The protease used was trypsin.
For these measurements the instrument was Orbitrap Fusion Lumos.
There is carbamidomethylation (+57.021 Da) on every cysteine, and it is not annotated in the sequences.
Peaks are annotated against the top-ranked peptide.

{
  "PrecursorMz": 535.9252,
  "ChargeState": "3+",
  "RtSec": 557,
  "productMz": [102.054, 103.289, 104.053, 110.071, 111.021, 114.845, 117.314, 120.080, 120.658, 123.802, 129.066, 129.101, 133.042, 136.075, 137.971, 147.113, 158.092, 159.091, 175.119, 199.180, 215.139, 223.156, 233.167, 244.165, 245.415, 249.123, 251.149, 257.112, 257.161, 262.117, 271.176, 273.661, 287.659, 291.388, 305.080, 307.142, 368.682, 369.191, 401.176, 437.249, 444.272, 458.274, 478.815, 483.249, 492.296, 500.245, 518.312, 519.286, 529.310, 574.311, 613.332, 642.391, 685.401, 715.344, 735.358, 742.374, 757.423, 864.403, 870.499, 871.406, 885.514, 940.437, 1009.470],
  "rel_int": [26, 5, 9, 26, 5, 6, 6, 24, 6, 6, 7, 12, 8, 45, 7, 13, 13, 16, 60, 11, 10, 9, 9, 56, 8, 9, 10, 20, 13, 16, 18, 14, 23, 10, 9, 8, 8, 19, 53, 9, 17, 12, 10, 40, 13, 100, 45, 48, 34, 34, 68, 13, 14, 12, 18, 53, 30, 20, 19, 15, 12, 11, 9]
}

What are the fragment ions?
y1 = 147.113, y2 = 244.165, y6 = 735.358, y7 = 864.403, b3 = 401.176, b4 = 500.245, b5 = 613.332, b6 = 742.374, b7 = 871.406, y1-H2O = 129.101, immonium E = 102.054, immonium M = 104.053, immonium C(cam) = 133.042

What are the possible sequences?
1. REDVLEECMSLPK 99%

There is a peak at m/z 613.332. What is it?
The identity of the m/z 613.332 peak is b5: the first 5 residues (REDVL), charge 1+.

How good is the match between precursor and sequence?
The theoretical m/z is 535.9252, which gives an error of 0.0 ppm.

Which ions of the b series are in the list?
b3, b4, b5, b6 and b7.